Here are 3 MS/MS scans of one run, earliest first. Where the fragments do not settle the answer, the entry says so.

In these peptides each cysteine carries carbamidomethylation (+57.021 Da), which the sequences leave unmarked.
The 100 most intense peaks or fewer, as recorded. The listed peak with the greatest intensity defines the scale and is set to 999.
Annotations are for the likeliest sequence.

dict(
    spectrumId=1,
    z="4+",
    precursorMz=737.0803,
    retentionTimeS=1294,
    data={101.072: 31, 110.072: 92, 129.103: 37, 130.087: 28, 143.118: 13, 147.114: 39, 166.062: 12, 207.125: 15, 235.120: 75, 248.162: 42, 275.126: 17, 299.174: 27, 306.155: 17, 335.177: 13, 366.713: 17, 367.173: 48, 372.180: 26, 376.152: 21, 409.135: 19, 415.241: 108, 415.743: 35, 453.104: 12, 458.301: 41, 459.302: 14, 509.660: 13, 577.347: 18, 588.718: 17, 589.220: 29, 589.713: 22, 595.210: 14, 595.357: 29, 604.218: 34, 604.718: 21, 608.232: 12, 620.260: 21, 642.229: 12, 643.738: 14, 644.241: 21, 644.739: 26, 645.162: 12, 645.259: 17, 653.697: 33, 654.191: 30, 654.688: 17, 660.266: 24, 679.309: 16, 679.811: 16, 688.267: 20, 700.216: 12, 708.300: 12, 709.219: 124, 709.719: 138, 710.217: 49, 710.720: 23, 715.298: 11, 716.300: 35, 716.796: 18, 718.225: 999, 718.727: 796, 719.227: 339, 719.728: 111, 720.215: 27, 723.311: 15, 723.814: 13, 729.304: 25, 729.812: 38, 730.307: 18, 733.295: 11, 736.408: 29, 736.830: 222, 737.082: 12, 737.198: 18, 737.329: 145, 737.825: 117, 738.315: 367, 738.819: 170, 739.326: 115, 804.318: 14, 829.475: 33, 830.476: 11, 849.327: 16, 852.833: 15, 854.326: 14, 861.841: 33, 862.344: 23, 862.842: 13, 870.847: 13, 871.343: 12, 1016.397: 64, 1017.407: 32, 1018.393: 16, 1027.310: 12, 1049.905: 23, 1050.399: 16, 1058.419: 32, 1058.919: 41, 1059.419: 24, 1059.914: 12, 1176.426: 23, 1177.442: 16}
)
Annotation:
y1: 147.114
y2: 248.162
y4: 458.301
y5: 595.357
y6++: 366.713
y7: 829.475
y7++: 415.241
b8: 849.327
b13++: 733.295
b16++: 870.847
b19++: 1058.419
y1-H2O: 129.103
y1-NH3: 130.087
y5-H2O: 577.347
b16-H2O++: 861.841
b19-NH3++: 1049.905
precursor++++: 736.830
Imm-H: 110.072
y7++ isotope: 415.743
y4 isotope: 459.302
precursor++++ isotope: 737.082
y7 isotope: 830.476
b16-H2O++ isotope: 862.344
b16-H2O++ 2nd isotope: 862.842
b16++ isotope: 871.343
b19-NH3++ isotope: 1050.399
b19++ isotope: 1058.919
b19++ 2nd isotope: 1059.419
b19++ 3rd isotope: 1059.914
Potential peptides: {"GDNSSNHHHHNNNSTSPYDPHHPITK via the M+1 peak": "probable"}
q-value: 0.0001 | Precursor neutral mass: 2944.292 Da (M+1 peak) | Stretches of unproven order: G1-H8, H9-N13, S14-S16, P17-D19, P23-I24

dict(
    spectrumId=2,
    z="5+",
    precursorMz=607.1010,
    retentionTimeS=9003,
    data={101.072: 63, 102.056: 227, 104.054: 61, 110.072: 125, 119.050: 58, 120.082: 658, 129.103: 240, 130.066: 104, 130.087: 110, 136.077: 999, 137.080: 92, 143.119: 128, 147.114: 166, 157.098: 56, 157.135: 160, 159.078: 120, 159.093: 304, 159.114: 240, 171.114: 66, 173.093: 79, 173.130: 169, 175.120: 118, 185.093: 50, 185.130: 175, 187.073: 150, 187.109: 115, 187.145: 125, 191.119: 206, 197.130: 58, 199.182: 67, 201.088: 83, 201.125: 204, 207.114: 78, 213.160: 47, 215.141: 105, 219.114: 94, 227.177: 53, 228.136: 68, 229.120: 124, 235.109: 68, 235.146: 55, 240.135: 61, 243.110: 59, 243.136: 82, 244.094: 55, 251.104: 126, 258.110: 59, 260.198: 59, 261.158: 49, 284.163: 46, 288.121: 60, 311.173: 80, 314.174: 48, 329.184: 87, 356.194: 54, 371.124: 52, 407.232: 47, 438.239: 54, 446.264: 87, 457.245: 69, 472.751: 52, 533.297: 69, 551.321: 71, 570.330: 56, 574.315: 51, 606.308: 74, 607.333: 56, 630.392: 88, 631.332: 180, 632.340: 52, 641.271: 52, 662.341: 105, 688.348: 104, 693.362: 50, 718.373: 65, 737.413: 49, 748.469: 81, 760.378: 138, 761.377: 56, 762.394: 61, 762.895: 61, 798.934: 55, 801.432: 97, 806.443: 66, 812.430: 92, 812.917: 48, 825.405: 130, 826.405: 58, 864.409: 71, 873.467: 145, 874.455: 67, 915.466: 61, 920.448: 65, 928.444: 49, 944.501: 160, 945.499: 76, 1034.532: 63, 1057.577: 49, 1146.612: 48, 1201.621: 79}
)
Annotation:
y1: 175.120
y4: 574.315
y5: 631.332
y6: 760.378
y7: 873.467
y8: 944.501
y8++: 472.751
y9: 1057.577
y11: 1201.621
y13++: 718.373
b2: 187.109
y15-H2O++: 801.432
a2: 159.114
internal-GEG: 244.094
internal-GEA: 258.110
internal-ETG: 288.121
internal-EAL: 314.174
internal-GSLA: 329.184
Imm-E: 102.056
Imm-H: 110.072
Imm-Y: 136.077
Imm-Y isotope: 137.080
y5 isotope: 632.340
y6 isotope: 761.377
y8 isotope: 945.499
Potential peptides: {"SVETGEGIDYATGEALAYGSLALEGYHVR via the M+3 peak": "probable"}
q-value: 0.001 | Precursor neutral mass: 3030.469 Da (M+3 peak) | Stretches of unproven order: S1-V2, E3-L16, A17-Y18, G19-S20, Y26-V28

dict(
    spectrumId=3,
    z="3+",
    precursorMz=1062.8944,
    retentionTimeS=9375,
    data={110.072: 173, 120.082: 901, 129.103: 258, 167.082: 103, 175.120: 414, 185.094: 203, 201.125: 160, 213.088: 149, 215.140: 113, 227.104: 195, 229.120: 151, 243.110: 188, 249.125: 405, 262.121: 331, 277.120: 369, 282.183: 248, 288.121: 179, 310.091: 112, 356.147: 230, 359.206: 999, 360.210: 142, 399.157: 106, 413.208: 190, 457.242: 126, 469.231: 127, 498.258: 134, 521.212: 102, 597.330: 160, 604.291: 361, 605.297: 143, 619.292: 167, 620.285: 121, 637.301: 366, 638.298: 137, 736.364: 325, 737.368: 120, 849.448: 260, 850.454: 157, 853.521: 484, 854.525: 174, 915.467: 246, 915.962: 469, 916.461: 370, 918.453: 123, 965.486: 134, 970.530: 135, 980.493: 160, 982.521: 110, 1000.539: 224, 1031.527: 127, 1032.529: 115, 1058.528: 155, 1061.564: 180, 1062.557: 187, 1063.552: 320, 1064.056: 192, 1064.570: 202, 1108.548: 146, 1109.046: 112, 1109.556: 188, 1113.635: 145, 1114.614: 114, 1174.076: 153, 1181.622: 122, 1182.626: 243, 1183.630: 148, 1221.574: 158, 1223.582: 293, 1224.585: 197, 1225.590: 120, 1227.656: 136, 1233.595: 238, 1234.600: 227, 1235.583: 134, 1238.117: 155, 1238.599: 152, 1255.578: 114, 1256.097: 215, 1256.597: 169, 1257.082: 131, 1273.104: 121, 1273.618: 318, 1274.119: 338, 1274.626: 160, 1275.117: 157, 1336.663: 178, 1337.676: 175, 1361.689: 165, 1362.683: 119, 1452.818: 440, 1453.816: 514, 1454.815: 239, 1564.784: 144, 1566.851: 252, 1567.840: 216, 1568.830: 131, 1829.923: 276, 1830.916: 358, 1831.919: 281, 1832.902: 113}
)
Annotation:
y1: 175.120
y3: 359.206
y5: 637.301
y6: 736.364
y7: 849.448
y8: 980.493
y9: 1108.548
y10: 1223.582
y11: 1336.663
y13: 1564.784
b2++: 129.103
b8: 853.521
y5-H2O: 619.292
y20-H2O++: 1109.556
precursor+++: 1062.557
internal-SEA: 288.121
internal-PSLD: 413.208
internal-PLSEA: 498.258
internal-PLSEAV: 597.330
y3 isotope: 360.210
y6 isotope: 737.368
y7 isotope: 850.454
b8 isotope: 854.525
y10 isotope: 1224.585
y10 2nd isotope: 1225.590
y11 isotope: 1337.676
Potential peptides: {"KKPLSEAVPSLDAN[+0.9840]GIDLLDQMLVYDPSR via the M+1 peak": "likely", "KKPLSEAVPSLDANGIDLLDQMLVYDPSR via the M+2 peak": "unlikely"}
Deamidation and a 13C precursor both add about 1 Da.
Precursor neutral mass: 3185.661 Da (M+1 peak)

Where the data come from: The sample originates from Candida albicans. The sample: material: isolated mitochondria; extract: FASP trypsin digest. Protease used: trypsin. Acquired on LTQ Orbitrap Elite with HCD.